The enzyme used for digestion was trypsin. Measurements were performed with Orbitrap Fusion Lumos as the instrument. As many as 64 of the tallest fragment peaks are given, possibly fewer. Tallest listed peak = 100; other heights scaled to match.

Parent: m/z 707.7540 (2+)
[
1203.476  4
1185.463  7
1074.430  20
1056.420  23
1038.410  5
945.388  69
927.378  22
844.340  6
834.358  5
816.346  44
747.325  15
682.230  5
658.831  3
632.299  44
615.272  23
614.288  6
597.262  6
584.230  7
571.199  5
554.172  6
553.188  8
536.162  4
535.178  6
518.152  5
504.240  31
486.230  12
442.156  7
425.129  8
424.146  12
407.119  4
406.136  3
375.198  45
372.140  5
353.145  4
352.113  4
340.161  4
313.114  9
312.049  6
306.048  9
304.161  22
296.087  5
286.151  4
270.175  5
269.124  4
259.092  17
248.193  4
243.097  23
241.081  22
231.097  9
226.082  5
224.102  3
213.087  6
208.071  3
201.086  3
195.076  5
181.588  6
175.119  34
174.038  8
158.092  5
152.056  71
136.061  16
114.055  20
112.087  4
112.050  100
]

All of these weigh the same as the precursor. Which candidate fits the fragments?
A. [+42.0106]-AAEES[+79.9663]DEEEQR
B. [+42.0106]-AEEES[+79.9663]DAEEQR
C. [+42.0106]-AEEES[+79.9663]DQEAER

Answer: C, [+42.0106]-AEEES[+79.9663]DQEAER.

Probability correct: 0.99
Fragment assignments:
- 945.39: y8-H3PO4
- 375.20: y3
- 816.35: y7-H3PO4
- 632.30: y5
- 175.12: y1
- 504.24: y4
- 615.27: y5-NH3
- 243.10: b2
- 241.08: internal-EE-H2O
- 304.16: y2
- 114.06: b1
- 1074.43: y9-H3PO4
- 259.09: internal-EE
- 747.33: y6
- 486.23: y4-H2O
- 231.10: internal-EE-CO
- 614.29: y5-H2O
- 372.14: b3
- 158.09: y1-NH3
- 112.09: imm(R-NH3)
- 286.15: y2-H2O
- 1203.48: y10-H3PO4
- 201.09: internal-EA